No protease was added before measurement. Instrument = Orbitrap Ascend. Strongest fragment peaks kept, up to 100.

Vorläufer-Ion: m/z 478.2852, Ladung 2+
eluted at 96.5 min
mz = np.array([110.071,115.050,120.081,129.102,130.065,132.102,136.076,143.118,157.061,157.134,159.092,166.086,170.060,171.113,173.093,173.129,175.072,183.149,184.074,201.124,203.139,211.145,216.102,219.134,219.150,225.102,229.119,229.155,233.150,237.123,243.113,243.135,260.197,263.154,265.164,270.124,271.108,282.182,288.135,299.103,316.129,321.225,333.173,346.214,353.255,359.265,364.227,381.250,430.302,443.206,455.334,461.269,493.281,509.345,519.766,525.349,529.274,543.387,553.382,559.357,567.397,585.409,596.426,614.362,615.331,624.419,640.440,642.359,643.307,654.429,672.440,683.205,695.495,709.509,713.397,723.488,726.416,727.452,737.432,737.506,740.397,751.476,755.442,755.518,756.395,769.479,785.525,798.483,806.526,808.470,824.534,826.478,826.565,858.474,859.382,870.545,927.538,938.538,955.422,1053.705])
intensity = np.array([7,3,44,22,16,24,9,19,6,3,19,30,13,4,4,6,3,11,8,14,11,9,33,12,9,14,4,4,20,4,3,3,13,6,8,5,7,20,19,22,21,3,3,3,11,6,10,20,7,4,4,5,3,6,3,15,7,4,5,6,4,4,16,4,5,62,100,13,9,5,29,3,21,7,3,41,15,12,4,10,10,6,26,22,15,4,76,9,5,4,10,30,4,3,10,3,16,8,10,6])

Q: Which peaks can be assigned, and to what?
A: 132.102 -> y1, 159.092 -> imm(W), 260.197 -> y2, 288.135 -> a2, 316.129 -> b2, 359.265 -> y3, 430.302 -> y4, 543.387 -> y5, 640.440 -> y6, 751.476 -> y7-H2O, 769.479 -> y7

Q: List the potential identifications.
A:
1) WEPLAVKL: 0.99
Likely interfering peptide: AVILRALSL, 2+, precursor 478.32. Ions: 171.113 -> b2, 219.134 -> y2, 553.382 -> b5, 559.357 -> y5, 624.419 -> b6, 672.440 -> y6, 737.506 -> b7, 785.525 -> y7, 824.534 -> b8